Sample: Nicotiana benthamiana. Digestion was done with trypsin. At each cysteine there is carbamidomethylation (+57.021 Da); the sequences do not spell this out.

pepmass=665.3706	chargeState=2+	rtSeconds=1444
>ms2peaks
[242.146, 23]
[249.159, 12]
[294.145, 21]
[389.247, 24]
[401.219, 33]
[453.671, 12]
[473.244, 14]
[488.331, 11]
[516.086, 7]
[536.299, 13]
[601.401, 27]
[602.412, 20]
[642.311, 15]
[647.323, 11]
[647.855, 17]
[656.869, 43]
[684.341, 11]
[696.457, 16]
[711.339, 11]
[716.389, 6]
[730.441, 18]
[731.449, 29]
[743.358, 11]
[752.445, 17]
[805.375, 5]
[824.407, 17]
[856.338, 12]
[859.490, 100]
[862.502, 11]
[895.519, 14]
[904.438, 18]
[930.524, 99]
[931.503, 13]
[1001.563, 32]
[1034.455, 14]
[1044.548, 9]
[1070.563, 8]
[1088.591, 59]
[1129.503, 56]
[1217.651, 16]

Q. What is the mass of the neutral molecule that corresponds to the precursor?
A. 1328.727 Da, which is the difference m/z − 1.00728 multiplied by 2.

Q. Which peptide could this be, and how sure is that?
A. LQSAAEEIVLTR, secure

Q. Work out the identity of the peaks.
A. {"389.247": "y3+", "601.401": "y5+", "730.441": "y6+", "859.490": "y7+", "930.524": "y8+", "1001.563": "y9+", "1088.591": "y10+", "242.146": "b2+", "1070.563": "y10-H2O+", "711.339": "b7-H2O+", "824.407": "b8-H2O+", "656.869": "prec-NH3++"}